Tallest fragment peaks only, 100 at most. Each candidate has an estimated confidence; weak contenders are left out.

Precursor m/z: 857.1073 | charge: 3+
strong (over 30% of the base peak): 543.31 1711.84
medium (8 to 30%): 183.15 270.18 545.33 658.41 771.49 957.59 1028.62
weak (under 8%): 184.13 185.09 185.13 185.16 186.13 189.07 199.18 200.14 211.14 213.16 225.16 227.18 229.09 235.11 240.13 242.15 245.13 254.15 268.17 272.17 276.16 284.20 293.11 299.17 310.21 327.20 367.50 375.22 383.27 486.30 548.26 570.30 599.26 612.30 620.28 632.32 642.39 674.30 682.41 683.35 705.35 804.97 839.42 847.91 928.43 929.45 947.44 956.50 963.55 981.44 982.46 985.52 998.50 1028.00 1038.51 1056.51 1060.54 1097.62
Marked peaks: 276.16 y2 +EK, 375.22 y3 +V, 545.33 y5 +GI, 658.41 y6 +I, 771.49 y7 +I, 957.59 y8 +W, 1028.62 y9 +A, 985.52 y19++, 189.07 b2 +MG, 1056.51 b12, 1038.51 b12-H2O, 242.15 int LGA, 270.18 int GIV, 284.20 int GLL, 299.17 int LGAG, 383.27 int IGIV
Candidate peptides:
1) MGLLGAGQDGGVGDGQQAWIIGIVEK - good, 90%
PTMs: none | Chemical formula: C112H181N31O36S | Error: -0.2 ppm | Matched intensity: 33% | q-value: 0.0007 | Species: Danio rerio | Precursor neutral mass: 2568.300 Da | Residues the ladder does not order: M1-G2, L3-G7, Q8-V12, G13-Q17, G22-I23, E25-K26

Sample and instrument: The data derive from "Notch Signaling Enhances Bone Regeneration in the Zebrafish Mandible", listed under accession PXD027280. The sample analysed here came from Danio rerio. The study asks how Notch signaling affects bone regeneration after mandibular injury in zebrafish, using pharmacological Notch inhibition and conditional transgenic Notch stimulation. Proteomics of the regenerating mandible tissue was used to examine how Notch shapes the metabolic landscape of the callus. Sample details: material: regenerating mandible tissue. The proteins underwent trypsin digestion. Recorded on Q Exactive HF. Fragment m/z values are singly charged equivalents where a charge could be assigned, and as recorded otherwise.